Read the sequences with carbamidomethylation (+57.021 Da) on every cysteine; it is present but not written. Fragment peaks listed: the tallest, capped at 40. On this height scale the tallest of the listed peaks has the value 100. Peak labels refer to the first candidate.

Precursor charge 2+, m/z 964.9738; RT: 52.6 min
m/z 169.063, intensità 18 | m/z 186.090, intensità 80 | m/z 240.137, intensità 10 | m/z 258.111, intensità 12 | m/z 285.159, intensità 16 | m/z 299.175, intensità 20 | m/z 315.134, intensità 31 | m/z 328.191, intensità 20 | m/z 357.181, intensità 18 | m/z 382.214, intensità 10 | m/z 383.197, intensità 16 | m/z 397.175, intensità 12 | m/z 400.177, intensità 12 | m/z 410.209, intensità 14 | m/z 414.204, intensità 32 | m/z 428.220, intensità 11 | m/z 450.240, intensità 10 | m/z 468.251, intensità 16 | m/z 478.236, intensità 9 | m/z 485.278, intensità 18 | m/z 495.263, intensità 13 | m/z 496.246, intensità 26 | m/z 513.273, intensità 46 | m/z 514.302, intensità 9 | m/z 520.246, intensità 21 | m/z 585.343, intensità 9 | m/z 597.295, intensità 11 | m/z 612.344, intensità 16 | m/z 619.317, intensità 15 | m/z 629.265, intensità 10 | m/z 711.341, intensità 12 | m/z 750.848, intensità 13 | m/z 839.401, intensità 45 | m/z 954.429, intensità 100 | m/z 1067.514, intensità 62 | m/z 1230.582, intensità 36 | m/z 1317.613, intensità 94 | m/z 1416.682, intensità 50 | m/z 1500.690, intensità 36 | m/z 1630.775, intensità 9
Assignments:
496.25,y4
597.30,y5 +T
711.34,y6 +N
839.40,y8 +GA
954.43,y9 +N(deam)
1067.51,y10 +I
1230.58,y11 +Y
1317.61,y12 +S
1416.68,y13 +V
1630.78,y15 +DV
186.09,b2 +GQ
299.18,b3 +L
414.20,b4 +D
513.27,b5 +V
612.34,b6 +V
478.24,y4-H2O
169.06,b2-NH3
397.18,b4-NH3
495.26,b5-H2O
485.28,a5
328.19,internal-LDV
357.18,internal-QLD
ID: GQLDVVSYIN(deam)GANTSFDK - confident, 99%
Modified residues: deamidation on N10 | Elemental formula: C84H129N21O31 | Calculated monoisotopic mass: 1927.9163 Da | Cleavages seen: 12 of 17 | Protein match: P-type Ca(2+) transporter (RAK27_13130, A0AAW9K151) | Position in protein: 347-364 | Organism: Carnobacterium maltaromaticum | Residues the ladder does not order: G1-Q2, G11-A12, S15-K18

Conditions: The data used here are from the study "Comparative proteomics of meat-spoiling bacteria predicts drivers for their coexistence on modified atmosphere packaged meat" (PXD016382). Conditions of this sample: material: bacterial cells; medium: meat simulation medium; time: exponential growth phase. The enzyme used for digestion was trypsin. Instrument and fragmentation method: Q Exactive HF-X, HCD.